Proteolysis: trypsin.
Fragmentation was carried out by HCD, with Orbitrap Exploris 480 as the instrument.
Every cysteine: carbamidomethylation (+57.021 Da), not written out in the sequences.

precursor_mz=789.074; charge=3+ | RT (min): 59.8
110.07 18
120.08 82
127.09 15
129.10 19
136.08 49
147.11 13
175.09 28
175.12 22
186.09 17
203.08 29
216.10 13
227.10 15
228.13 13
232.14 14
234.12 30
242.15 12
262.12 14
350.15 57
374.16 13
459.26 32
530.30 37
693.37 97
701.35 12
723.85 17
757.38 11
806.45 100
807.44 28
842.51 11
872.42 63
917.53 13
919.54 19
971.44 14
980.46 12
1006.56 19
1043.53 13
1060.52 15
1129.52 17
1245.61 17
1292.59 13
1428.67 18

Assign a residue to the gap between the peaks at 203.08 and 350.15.
The gap comes to 147.07. The residue that fits is phenylalanine (F), residue mass 147.07.

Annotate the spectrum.
175.12 y1
232.14 y2
459.26 y4
530.30 y5
693.37 y6
806.45 y7
919.54 y8
1006.56 y9
203.08 b2
350.15 b3
1060.52 b9
1245.61 b11
723.85 b13++
1428.67 b13-H2O
175.09 a2
186.09 int. NA
228.13 int. LN
110.07 immonium H
120.08 immonium F
136.08 immonium Y

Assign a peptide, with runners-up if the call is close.
#1 AMFVPHYTLNANSIIYALNGR [0.99]

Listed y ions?
y1, y2, y4, y5, y6, y7, y8 and y9.

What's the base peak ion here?
The peak at m/z 806.45 is y7: the last 7 residues (IYALNGR), charge 1+.